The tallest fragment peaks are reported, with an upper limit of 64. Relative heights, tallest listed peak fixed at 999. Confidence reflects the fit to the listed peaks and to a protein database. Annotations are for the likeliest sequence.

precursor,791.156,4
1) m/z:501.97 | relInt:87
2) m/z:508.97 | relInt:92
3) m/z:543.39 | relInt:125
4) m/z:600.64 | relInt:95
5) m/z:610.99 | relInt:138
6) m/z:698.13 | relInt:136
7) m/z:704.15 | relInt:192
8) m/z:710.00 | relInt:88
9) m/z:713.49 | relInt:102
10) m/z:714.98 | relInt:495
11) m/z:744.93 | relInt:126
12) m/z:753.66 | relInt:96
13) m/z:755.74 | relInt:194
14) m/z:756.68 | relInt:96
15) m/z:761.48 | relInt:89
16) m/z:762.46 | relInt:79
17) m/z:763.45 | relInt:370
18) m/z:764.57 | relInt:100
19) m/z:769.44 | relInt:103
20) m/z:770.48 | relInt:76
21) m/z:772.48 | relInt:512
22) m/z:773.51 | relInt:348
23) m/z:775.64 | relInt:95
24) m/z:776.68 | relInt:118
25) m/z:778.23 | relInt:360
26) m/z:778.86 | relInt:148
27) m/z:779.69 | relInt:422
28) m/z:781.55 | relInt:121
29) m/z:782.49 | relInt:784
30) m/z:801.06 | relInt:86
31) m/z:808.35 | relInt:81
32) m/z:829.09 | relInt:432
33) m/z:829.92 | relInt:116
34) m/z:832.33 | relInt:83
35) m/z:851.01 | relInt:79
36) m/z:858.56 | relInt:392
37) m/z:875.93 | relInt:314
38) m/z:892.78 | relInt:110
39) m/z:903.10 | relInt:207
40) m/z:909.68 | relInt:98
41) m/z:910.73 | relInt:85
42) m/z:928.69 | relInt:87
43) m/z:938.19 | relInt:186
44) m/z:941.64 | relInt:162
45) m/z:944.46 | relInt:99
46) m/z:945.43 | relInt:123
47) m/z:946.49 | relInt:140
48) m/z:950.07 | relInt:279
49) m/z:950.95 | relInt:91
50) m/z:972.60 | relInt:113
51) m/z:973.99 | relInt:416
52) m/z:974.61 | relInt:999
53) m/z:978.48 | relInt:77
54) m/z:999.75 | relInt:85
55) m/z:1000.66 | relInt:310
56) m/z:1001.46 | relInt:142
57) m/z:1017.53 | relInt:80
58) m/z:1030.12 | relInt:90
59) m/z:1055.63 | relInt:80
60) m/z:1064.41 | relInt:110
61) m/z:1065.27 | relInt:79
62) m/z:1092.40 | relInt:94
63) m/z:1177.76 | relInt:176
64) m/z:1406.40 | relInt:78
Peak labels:
mz,ion
832.33,y6
543.39,y8(2+) +RP
714.98,y11(2+) +VED
772.48,y12(2+) +D
829.09,y13(2+) +I
950.07,y15(2+) +NQ
1000.66,y16(2+) +T
1064.41,y17(2+) +Q
1177.76,y19(2+) +PE
851.01,y21(3+) +PV
903.10,y22(3+) +R
974.61,y24(3+) +VD
808.35,b7
753.66,b13(2+)
1017.53,b9-17
801.06,b14-18(2+)
972.60,b17-18(2+)
1030.12,b18-18(2+)
1406.40,b24-18(2+)
858.56,b15-18(2+) or b22(3+)
Proposed peptide: QIVDRPVPEQTNQIDVEDRPELAWWK 99%
PTMs: none | Elemental formula: C141H217N39O44 | Calculated monoisotopic mass: 3160.5942 Da | Share of listed intensity explained: 40% | Bonds covered: 12 of 25

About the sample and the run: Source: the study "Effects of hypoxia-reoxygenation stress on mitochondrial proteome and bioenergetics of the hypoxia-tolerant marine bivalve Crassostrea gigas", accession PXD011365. Derived from Magallana gigas. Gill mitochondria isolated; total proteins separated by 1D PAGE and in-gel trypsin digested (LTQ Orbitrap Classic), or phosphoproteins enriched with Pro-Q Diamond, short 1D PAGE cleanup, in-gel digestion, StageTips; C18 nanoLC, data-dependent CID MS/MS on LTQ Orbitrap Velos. Experimental condition: material: gill mitochondria; extract: phosphoprotein-enriched mitochondrial proteins. Peptides were produced with trypsin as the protease. MS2 resolution: low (0.5 m/z tolerance).